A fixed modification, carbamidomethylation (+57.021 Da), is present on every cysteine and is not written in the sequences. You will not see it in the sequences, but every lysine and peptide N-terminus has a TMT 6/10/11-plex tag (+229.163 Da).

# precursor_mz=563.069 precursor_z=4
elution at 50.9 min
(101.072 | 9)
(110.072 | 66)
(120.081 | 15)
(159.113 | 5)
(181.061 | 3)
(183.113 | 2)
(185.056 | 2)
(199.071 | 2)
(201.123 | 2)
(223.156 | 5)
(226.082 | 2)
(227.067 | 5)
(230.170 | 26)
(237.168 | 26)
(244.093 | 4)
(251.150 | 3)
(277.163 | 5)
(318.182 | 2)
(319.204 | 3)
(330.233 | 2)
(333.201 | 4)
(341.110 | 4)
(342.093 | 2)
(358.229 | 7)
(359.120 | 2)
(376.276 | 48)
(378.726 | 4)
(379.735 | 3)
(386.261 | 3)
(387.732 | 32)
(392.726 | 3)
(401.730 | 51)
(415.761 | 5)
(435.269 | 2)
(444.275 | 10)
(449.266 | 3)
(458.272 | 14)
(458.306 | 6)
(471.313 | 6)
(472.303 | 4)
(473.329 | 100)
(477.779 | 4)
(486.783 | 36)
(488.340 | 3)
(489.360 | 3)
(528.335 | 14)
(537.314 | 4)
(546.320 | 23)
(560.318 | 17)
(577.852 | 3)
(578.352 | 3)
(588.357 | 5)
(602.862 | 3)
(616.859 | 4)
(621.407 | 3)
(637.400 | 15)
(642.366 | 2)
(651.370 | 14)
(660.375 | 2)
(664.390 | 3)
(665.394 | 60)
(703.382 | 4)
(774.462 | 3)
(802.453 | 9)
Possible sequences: {"QLGHHIGFLSVQDDPK": 0.99}
Intensity explained: 79%; Source protein: Nebulin (Neb, A0A571BF58)
Interpreted peaks:
(101.072 | 9) [imm(Q)]
(110.072 | 66) [imm(H)]
(120.081 | 15) [imm(F)]
(159.113 | 5) [?]
(181.061 | 3) [?]
(183.113 | 2) [internal LS-18]
(185.056 | 2) [?]
(199.071 | 2) [?]
(201.123 | 2) [internal LS]
(223.156 | 5) [internal HI-28]
(226.082 | 2) [?]
(227.067 | 5) [?]
(230.170 | 26) [intact tag]
(237.168 | 26) [y2^2+]
(244.093 | 4) [internal QD]
(251.150 | 3) [internal HI]
(277.163 | 5) [?]
(318.182 | 2) [internal IGF]
(319.204 | 3) [?]
(330.233 | 2) [a1]
(333.201 | 4) [b4^2+]
(341.110 | 4) [?]
(342.093 | 2) [?]
(358.229 | 7) [b1]
(359.120 | 2) [internal QDD]
(376.276 | 48) [y1]
(378.726 | 4) [?]
(379.735 | 3) [?]
(386.261 | 3) [?]
(387.732 | 32) [?]
(392.726 | 3) [b5-18^2+]
(401.730 | 51) [b5^2+]
(415.761 | 5) [?]
(435.269 | 2) [?]
(444.275 | 10) [?]
(449.266 | 3) [b6-18^2+]
(458.272 | 14) [b6^2+]
(458.306 | 6) [?]
(471.313 | 6) [b2]
(472.303 | 4) [?]
(473.329 | 100) [y2]
(477.779 | 4) [b7-18^2+]
(486.783 | 36) [b7^2+]
(488.340 | 3) [?]
(489.360 | 3) [?]
(528.335 | 14) [b3]
(537.314 | 4) [?]
(546.320 | 23) [?]
(560.318 | 17) [b8^2+]
(577.852 | 3) [?]
(578.352 | 3) [?]
(588.357 | 5) [y3]
(602.862 | 3) [?]
(616.859 | 4) [b9^2+]
(621.407 | 3) [?]
(637.400 | 15) [a4]
(642.366 | 2) [?]
(651.370 | 14) [b10-18^2+]
(660.375 | 2) [b10^2+]
(664.390 | 3) [?]
(665.394 | 60) [b4]
(703.382 | 4) [y4]
(774.462 | 3) [a5]
(802.453 | 9) [b5]

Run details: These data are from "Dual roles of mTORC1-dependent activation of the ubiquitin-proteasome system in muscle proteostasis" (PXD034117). The sample analysed here came from Mus musculus. Protease for the digest: trypsin. Instrument | Q Exactive HF.